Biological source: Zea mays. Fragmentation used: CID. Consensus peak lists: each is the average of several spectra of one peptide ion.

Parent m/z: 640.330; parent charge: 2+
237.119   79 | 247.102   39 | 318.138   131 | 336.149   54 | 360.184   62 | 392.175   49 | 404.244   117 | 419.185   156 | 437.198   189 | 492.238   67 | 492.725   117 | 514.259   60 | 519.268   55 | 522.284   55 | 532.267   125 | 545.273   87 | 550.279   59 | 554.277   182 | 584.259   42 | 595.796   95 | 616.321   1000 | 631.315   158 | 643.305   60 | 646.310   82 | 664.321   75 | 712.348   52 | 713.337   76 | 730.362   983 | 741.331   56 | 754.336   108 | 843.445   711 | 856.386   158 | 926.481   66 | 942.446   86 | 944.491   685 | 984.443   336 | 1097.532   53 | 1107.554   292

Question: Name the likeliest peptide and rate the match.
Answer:
1) ATYTLNPDGTVK (confidence 0.99)

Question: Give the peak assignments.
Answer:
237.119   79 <none> | 247.102   39 <none> | 318.138   131 <b3-H2O> | 336.149   54 <b3> | 360.184   62 <none> | 392.175   49 <none> | 404.244   117 <y4> | 419.185   156 <b4-H2O> | 437.198   189 <b4> | 492.238   67 <int(YTLN)> | 492.725   117 <none> | 514.259   60 <none> | 519.268   55 <y5> | 522.284   55 <a5> | 532.267   125 <b5-H2O> | 545.273   87 <y10-H2O++> | 550.279   59 <b5> | 554.277   182 <y10++> | 584.259   42 <none> | 595.796   95 <y11-H2O++> | 616.321   1000 <y6> | 631.315   158 <precursor-H2O++> | 643.305   60 <none> | 646.310   82 <b6-H2O> | 664.321   75 <b6> | 712.348   52 <y7-H2O> | 713.337   76 <y7-NH3> | 730.362   983 <y7> | 741.331   56 <none> | 754.336   108 <none> | 843.445   711 <y8> | 856.386   158 <none> | 926.481   66 <y9-H2O> | 942.446   86 <none> | 944.491   685 <y9> | 984.443   336 <none> | 1097.532   53 <none> | 1107.554   292 <y10>